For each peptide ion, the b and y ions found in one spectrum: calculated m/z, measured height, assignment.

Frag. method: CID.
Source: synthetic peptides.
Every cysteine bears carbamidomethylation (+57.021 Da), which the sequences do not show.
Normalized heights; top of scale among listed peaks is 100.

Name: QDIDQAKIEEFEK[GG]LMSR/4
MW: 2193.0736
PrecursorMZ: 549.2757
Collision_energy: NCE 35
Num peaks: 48
175.119 6 y1
197.099 8 y3(2+)
244.093 12 b2
253.641 3 y4(2+)
262.151 30 y2
342.180 3 y7(3+)
357.177 11 b3
374.710 54 y5(2+)
385.194 6 y8(3+)
393.191 76 y3
400.201 3 b7(2+)
428.208 7 y9(3+)
439.232 15 y6(2+)
456.743 9 b8(2+)
465.903 16 y10(3+)
472.204 11 b4
506.276 100 y4
508.601 23 y11(3+)
512.766 46 y7(2+)
521.264 35 b9(2+)
532.280 64 y12(3+)
563.609 8 b13(3+)
574.966 63 y13(3+)
577.287 30 y8(2+)
585.786 27 b10(2+)
600.262 12 b5
601.304 17 b14(3+)
613.309 78 y14(3+)
641.808 18 y9(2+)
644.984 12 b15(3+)
651.003 45 y15(3+)
659.320 16 b11(2+)
671.299 10 b6
673.995 16 b16(3+)
689.346 31 y16(3+)
698.350 32 y10(2+)
723.841 32 b12(2+)
748.413 20 y5
762.398 9 y11(2+)
797.917 4 y12(2+)
799.394 3 b7
844.910 3 b13(2+)
861.946 2 y13(2+)
877.456 4 y6
912.479 1 b8
966.972 2 b15(2+)
1024.524 4 y7
1153.567 4 y8

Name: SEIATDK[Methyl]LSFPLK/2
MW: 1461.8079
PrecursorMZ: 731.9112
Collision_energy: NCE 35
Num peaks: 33
217.082 5 b2
260.197 2 y2
330.166 13 b3
352.721 2 y6(2+)
357.250 35 y3
380.198 2 b7(2+)
401.203 7 b4
423.776 3 y7(2+)
436.740 1 b8(2+)
480.256 3 b9(2+)
481.289 5 y8(2+)
502.251 6 b5
504.318 22 y4
531.813 1 y9(2+)
567.332 23 y10(2+)
591.350 16 y5
602.316 12 b11(2+)
617.278 17 b6
623.874 100 y11(2+)
658.858 12 b12(2+)
688.395 23 y12(2+)
704.434 38 y6
759.388 9 b7
846.545 36 y7
872.472 27 b8
959.504 17 b9
961.572 15 y8
1062.619 27 y9
1106.573 60 b10
1133.656 25 y10
1203.626 5 b11
1246.741 6 y11
1316.710 27 b12

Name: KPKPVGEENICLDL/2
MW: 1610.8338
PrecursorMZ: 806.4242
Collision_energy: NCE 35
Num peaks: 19
354.250 2 b3
360.213 1 y3
520.244 7 y4
546.806 2 b10(2+)
550.371 3 b5
626.821 21 b11(2+)
683.363 41 b12(2+)
736.435 5 b7
740.877 100 b13(2+)
742.377 8 y13(2+)
865.478 4 b8
979.521 4 b9
1062.477 1 y9
1092.605 30 b10
1161.546 2 y10
1252.635 4 b11
1258.598 6 y11
1365.719 1 b12
1386.693 9 y12

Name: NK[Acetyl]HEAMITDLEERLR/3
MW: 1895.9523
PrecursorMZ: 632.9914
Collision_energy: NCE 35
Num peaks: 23
222.656 2 y3(2+)
285.156 8 b2
287.177 4 y4(2+)
408.240 16 y6(2+)
422.215 2 b3
465.754 2 y7(2+)
484.237 1 b8(2+)
516.278 2 y8(2+)
541.750 3 b9(2+)
551.257 3 b4
572.820 2 y9(2+)
573.347 2 y4
598.292 41 b10(2+)
673.858 19 y11(2+)
727.335 1 b12(2+)
738.380 33 y12(2+)
753.335 1 b6
805.386 2 b13(2+)
806.909 100 y13(2+)
815.473 3 y6
861.928 3 b14(2+)
866.419 1 b7
1082.494 4 b9

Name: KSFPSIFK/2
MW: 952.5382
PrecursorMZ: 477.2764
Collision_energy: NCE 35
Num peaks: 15
147.113 3 y1
216.134 3 b2
294.181 7 y2
363.203 3 b3
369.713 2 y6(2+)
404.224 3 b7(2+)
407.265 2 y3
413.229 1 y7(2+)
460.255 17 b4
494.297 2 y4
591.350 22 y5
660.372 7 b6
738.419 27 y6
807.440 16 b7
825.451 100 y7

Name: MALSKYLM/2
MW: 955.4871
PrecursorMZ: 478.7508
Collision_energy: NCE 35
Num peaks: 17
150.058 11 y1
203.085 39 b2
263.142 5 y2
316.169 24 b3
347.683 2 b6(2+)
377.712 10 y6(2+)
403.201 5 b4
404.225 11 b7(2+)
413.231 2 y7(2+)
426.206 3 y3
531.296 2 b5
554.301 9 y4
641.333 53 y5
694.359 8 b6
754.417 100 y6
807.443 46 b7
825.454 28 y7

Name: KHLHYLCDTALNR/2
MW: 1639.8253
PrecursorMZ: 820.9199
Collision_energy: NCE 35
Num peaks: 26
266.161 4 b2
379.245 6 b3
396.729 2 b6(2+)
425.198 1 y7(2+)
473.283 3 y4
481.740 1 y8(2+)
516.304 9 b4
534.258 1 b8(2+)
574.331 35 y5
631.801 8 y10(2+)
676.843 2 b11(2+)
679.367 10 b5
688.343 7 y11(2+)
689.358 10 y6
733.864 2 b12(2+)
756.872 100 y12(2+)
792.452 5 b6
849.388 17 y7
952.482 4 b7
962.472 22 y8
1067.509 20 b8
1125.536 30 y9
1168.557 1 b9
1262.595 34 y10
1375.679 16 y11
1466.721 3 b12

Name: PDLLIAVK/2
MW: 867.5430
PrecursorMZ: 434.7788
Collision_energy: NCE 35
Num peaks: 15
147.113 12 y1
213.087 52 b2
246.181 12 y2
317.218 23 y3
326.171 32 b3
328.739 3 y6(2+)
386.252 1 y7(2+)
430.302 6 y4
439.255 6 b4
543.386 50 y5
552.339 9 b5
623.376 20 b6
656.471 100 y6
722.445 9 b7
771.497 65 y7

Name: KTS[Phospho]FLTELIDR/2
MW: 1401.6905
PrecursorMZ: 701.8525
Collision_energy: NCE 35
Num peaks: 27
230.150 4 b2
290.146 5 y2
329.154 4 b5(2+)
373.706 2 y6(2+)
397.148 4 b3
403.230 7 y3
430.248 5 y7(2+)
444.199 2 b7(2+)
500.741 4 b8(2+)
503.782 2 y8(2+)
516.314 23 y4
544.217 11 b4
557.283 24 b9(2+)
587.281 9 y9(2+)
614.797 6 b10(2+)
645.357 100 y5
657.301 20 b5
746.404 29 y6
758.348 3 b6
859.488 19 y7
887.391 4 b7
1000.475 5 b8
1006.557 32 y8
1113.559 7 b9
1173.555 9 y9
1228.586 6 b10
1274.603 5 y10

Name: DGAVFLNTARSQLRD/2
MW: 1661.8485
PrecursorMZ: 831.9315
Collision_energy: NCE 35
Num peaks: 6
618.321 2 y5
717.357 7 b7
765.413 16 b14(2+)
774.422 100 y6
1045.542 2 b10
1260.633 1 b12

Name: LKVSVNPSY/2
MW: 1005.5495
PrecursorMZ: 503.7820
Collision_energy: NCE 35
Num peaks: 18
182.081 22 y1
242.186 20 b2
269.113 9 y2
341.255 10 b3
366.166 72 y3
369.729 8 b7(2+)
413.245 27 b8(2+)
428.287 10 b4
447.240 1 y8(2+)
480.209 100 y4
527.355 88 b5
579.277 7 y5
641.398 78 b6
666.309 18 y6
738.451 4 b7
765.378 46 y7
825.483 58 b8
893.473 3 y8